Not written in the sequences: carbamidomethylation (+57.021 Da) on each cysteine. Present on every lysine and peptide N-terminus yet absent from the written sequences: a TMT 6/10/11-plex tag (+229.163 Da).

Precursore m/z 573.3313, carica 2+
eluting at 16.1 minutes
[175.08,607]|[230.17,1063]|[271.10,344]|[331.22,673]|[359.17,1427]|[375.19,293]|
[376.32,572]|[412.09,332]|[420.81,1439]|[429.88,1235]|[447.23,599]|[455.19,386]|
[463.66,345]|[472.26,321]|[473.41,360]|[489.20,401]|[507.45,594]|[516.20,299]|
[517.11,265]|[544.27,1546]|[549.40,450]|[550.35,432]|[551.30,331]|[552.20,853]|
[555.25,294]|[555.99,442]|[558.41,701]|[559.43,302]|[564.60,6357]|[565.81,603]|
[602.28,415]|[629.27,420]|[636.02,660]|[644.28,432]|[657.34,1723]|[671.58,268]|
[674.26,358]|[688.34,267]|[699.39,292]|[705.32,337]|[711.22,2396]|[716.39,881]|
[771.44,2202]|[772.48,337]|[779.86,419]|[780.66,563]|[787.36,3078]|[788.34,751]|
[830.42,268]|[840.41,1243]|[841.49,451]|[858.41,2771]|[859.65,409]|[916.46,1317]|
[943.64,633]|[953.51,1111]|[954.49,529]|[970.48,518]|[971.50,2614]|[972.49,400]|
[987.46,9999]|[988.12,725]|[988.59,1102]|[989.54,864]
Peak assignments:
175.08 y1
375.19 y3
489.20 y4
602.28 y5
716.39 y6
787.36 y7
359.17 b1
544.27 b3
657.34 b4
771.44 b5
858.41 b6
971.50 b7
271.10 y2-NH3
472.26 y4-NH3
699.39 y6-NH3
840.41 b6-H2O
953.51 b7-H2O
331.22 a1
516.20 a3
830.42 a6
564.60 prec-H2O^2
772.48 b5+i
788.34 y7+i
972.49 b7+i
Peptide: EANLNSLR, 0.99
Modified residues: only the fixed ones
Formula: C45[13C]4H85N14[15N]O16
Theoretical neutral mass: 1144.6403 Da
Precursor mass error: +6.7 ppm
Source protein: L-glyceraldehyde 3-phosphate reductase (gpr, Q8X529)
Residues: 261-268
Protein's organism: Escherichia coli
Order taken from the database: none

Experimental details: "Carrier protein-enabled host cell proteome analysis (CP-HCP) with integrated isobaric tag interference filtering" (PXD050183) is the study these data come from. Organism(s): Escherichia coli. Digestion enzyme: trypsin. The spectra come from Orbitrap Fusion, and fragmentation was by CID. Fragment tolerance: 0.5 m/z.